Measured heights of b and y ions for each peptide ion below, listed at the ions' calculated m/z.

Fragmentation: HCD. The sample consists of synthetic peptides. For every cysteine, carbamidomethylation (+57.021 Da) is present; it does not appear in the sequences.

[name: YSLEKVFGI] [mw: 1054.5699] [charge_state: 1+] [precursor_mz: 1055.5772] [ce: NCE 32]
# mz,Relative %,label
251.103,16,b2+
336.192,5,y3+
364.187,15,b3+
493.229,51,b4+
563.355,14,y5+
621.324,22,b5+
692.398,22,y6+
720.393,100,b6+
867.461,30,b7+
924.483,9,b8+

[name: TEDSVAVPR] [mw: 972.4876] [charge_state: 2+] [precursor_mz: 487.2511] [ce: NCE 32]
# mz,Relative %,label
175.119,11,y1+
231.098,33,b2+
272.172,26,y2+
346.124,12,b3+
371.240,11,y3+
433.157,5,b4+
442.277,62,y4+
541.346,20,y5+
628.378,44,y6+
743.405,100,y7+
872.447,6,y8+

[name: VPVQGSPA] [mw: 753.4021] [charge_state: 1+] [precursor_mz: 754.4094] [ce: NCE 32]
# mz,Relative %,label
187.108,86,y2+
197.128,84,b2+
274.140,13,y3+
296.197,37,b3+
424.255,74,b4+
459.220,26,y5+
481.277,38,b5+
568.309,100,b6+
655.341,46,y7+

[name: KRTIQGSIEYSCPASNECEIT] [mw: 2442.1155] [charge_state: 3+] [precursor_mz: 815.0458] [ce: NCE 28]
# mz,Relative %,label
120.066,25,y1+
233.150,22,y2+
285.203,1,b2+
314.200,1,b5++
362.192,1,y3+
386.227,3,b7++
442.769,5,b8++
499.335,2,b4+
507.291,18,b9++
522.223,1,y4+
588.822,8,b10++
627.394,4,b5+
632.338,12,b11++
712.354,36,b12++
760.880,5,b13++
771.447,3,b7+
796.398,37,b14++
839.914,23,b15++
884.531,7,b8+
896.936,23,b16++
961.457,58,b17++
1013.574,9,b9+
1020.430,6,y9+
1041.473,22,b18++
1105.994,100,b19++
1162.536,11,b20++
1176.637,4,b10+
1263.669,3,b11+
1423.700,2,b12+

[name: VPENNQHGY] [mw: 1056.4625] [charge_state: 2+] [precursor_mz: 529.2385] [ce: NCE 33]
# mz,Relative %,label
182.081,3,y1+
197.128,4,b2+
239.103,5,y2+
326.171,1,b3+
376.162,11,y3+
479.704,100,y8++
504.220,2,y4+
618.263,2,y5+
682.315,3,b6+
732.306,16,y6+
861.349,19,y7+
958.401,15,y8+

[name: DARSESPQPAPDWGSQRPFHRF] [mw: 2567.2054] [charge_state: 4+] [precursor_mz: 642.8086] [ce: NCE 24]
# mz,Relative %,label
166.086,3,y1+
323.643,1,b6++
372.170,9,b7++
436.199,22,b8++
484.725,13,b9++
510.585,17,y12+++
520.244,11,b10++
559.247,5,b5+
566.294,2,y9++
566.615,20,y14+++
641.652,3,y16+++
646.279,35,b6+
659.334,14,y10++
716.847,2,y11++
765.373,80,y12++
800.892,5,y13++
849.418,100,y14++
871.390,24,b8+
1039.480,2,b10+